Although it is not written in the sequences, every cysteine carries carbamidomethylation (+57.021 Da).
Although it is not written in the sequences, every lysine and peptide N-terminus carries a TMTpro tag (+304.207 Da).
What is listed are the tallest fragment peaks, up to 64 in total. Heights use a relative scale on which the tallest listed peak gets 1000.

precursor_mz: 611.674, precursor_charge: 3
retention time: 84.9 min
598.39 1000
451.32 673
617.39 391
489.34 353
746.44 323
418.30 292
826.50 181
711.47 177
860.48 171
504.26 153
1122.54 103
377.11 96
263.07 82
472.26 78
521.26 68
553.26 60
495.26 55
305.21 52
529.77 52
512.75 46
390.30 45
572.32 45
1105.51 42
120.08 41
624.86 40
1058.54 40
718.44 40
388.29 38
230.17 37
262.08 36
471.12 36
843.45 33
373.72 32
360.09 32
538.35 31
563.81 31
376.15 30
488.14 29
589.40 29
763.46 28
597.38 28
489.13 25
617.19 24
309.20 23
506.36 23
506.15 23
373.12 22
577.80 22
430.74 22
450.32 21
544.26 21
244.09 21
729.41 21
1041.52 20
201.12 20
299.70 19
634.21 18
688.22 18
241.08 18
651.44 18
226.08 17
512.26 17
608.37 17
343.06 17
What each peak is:
451.32 y1
598.39 y2
299.70 y2^2
711.47 y3
826.50 y4
418.30 b1
489.34 b2
617.39 b3
746.44 b4
860.48 b5
1122.54 b7
729.41 b4-NH3
843.45 b5-NH3
1058.54 b7-CH4SO
1105.51 b7-NH3
390.30 a1
589.40 a3
718.44 a4
226.08 int(EN-H2O)
244.09 int(EN)
262.08 int(NM[+15.9949])
263.07 int(M[+15.9949]D)
376.15 int(M[+15.9949]DL)
377.11 int(NM[+15.9949]D)
506.15 int(ENM[+15.9949]D)
120.08 F immonium
305.21 whole tag
Call: LAQENM[+15.9949]DLFK, probability 99%
Modified residues: oxidation on M6
Matched intensity: 77%
Bond coverage: 9 of 9
Taxon: Homo sapiens

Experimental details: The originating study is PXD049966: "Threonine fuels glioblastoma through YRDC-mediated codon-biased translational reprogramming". The sample derives from Homo sapiens. Experimental condition: strain: GSC456; material: glioblastoma stem cells; health: glioblastoma; fraction: 04. The proteins underwent trypsin digestion. MS instrument: Orbitrap Fusion Lumos | fragmentation: HCD.